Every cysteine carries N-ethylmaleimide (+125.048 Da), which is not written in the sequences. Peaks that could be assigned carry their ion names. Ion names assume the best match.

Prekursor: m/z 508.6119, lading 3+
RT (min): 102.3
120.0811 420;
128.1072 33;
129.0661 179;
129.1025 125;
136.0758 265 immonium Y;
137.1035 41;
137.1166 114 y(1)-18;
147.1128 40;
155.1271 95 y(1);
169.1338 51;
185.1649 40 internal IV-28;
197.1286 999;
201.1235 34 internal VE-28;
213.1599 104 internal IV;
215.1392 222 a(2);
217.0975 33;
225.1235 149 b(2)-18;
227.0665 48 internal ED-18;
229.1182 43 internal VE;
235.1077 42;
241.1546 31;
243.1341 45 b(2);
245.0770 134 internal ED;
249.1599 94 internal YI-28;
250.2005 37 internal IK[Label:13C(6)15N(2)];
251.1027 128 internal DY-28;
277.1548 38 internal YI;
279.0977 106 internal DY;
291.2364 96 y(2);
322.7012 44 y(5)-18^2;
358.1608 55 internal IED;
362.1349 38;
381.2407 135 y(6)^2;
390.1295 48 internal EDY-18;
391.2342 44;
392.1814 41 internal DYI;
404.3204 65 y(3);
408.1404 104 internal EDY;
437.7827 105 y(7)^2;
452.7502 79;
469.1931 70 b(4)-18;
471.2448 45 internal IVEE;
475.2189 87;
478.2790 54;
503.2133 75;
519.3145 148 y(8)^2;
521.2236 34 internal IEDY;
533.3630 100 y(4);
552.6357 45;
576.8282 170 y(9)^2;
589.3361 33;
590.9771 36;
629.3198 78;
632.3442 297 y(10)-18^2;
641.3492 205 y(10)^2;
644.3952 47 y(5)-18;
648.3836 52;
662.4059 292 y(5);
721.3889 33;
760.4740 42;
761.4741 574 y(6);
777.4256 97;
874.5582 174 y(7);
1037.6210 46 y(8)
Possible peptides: {"EIEDYIVEEIK[Label:13C(6)15N(2)]K[Label:13C(6)15N(2)]": 0.99}
Modifications: a heavy SILAC label on K11 and a heavy SILAC label on K12
Theoretical neutral mass: 1522.8101 Da
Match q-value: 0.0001
Source protein: Apoptosis inhibitor 5 homolog (cass, Q9V431)
Protein positions: 172-183
Protein's organism: Drosophila melanogaster
Precursor neutral mass: 1522.814 Da

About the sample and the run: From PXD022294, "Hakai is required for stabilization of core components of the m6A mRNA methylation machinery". Source organism: Drosophila melanogaster. Sample details: strain: S2R+; material: cells; silac mix: Hakai knockdown (heavy) vs lacZ control knockdown (light), forward. Digestion of the proteins employed trypsin. Fragmentation by HCD; spectra measured on Q Exactive Plus.